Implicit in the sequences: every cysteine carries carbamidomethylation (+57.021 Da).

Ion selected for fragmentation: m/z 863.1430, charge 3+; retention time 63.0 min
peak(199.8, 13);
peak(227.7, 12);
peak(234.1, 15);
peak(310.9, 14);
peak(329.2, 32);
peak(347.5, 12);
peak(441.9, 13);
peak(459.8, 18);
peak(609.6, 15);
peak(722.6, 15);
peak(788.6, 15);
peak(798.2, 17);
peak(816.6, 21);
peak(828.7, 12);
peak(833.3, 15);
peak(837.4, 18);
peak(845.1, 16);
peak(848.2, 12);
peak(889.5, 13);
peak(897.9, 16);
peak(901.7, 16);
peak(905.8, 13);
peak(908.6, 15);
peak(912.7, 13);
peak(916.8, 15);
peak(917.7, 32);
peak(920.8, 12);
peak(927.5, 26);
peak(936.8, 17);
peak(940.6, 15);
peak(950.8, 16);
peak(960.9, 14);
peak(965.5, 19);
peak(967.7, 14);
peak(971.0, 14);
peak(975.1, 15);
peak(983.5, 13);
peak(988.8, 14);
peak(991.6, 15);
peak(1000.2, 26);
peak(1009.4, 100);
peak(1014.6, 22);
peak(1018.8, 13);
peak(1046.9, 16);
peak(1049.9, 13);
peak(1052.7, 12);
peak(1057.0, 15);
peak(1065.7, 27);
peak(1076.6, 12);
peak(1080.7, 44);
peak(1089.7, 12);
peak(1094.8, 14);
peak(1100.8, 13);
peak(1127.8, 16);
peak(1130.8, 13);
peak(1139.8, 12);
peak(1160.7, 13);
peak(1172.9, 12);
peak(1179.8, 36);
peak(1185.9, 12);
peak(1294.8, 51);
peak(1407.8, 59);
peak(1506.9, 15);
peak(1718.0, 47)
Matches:
1. IITMLPSNPNVIDVYTGSNGILKK, 99%
Molecular formula: C116H195N29O35S
Calculated monoisotopic mass: 2586.4091 Da
Mass error: -0.7 ppm
Protein match: 3-hydroxyisobutyrate dehydrogenase (HIBADH, A0A6J0SIQ6)
Residues: 96-119
Taxon: Pogona vitticeps
Order not shown by the fragments: I1-T3, M4-S7, G17-I21, L22-K24
Fragment ions:
peak(199.8, 13) (?);
peak(227.7, 12) (?);
peak(234.1, 15) (?);
peak(310.9, 14) (?);
peak(329.2, 32) (?);
peak(347.5, 12) (?);
peak(441.9, 13) (?);
peak(459.8, 18) (?);
peak(609.6, 15) (?);
peak(722.6, 15) (?);
peak(788.6, 15) (?);
peak(798.2, 17) (?);
peak(816.6, 21) (y8+);
peak(828.7, 12) (?);
peak(833.3, 15) (?);
peak(837.4, 18) (?);
peak(845.1, 16) (?);
peak(848.2, 12) (?);
peak(889.5, 13) (?);
peak(897.9, 16) (?);
peak(901.7, 16) (?);
peak(905.8, 13) (?);
peak(908.6, 15) (?);
peak(912.7, 13) (?);
peak(916.8, 15) (y17++);
peak(917.7, 32) (y9+);
peak(920.8, 12) (?);
peak(927.5, 26) (?);
peak(936.8, 17) (?);
peak(940.6, 15) (?);
peak(950.8, 16) (?);
peak(960.9, 14) (?);
peak(965.5, 19) (?);
peak(967.7, 14) (b9+);
peak(971.0, 14) (?);
peak(975.1, 15) (?);
peak(983.5, 13) (?);
peak(988.8, 14) (?);
peak(991.6, 15) (?);
peak(1000.2, 26) (?);
peak(1009.4, 100) (?);
peak(1014.6, 22) (?);
peak(1018.8, 13) (?);
peak(1046.9, 16) (?);
peak(1049.9, 13) (?);
peak(1052.7, 12) (?);
peak(1057.0, 15) (?);
peak(1065.7, 27) (?);
peak(1076.6, 12) (?);
peak(1080.7, 44) (y10+);
peak(1089.7, 12) (?);
peak(1094.8, 14) (?);
peak(1100.8, 13) (b21++);
peak(1127.8, 16) (?);
peak(1130.8, 13) (y21++);
peak(1139.8, 12) (?);
peak(1160.7, 13) (?);
peak(1172.9, 12) (?);
peak(1179.8, 36) (y11+);
peak(1185.9, 12) (?);
peak(1294.8, 51) (y12+);
peak(1407.8, 59) (y13+);
peak(1506.9, 15) (y14+);
peak(1718.0, 47) (y16+)

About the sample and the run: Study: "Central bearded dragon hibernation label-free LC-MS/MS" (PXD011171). Material from Pogona vitticeps was analysed. The protease here was trypsin. Spectrometer: Orbitrap Fusion Lumos. The fragment scans are low resolution (about ±0.5 m/z).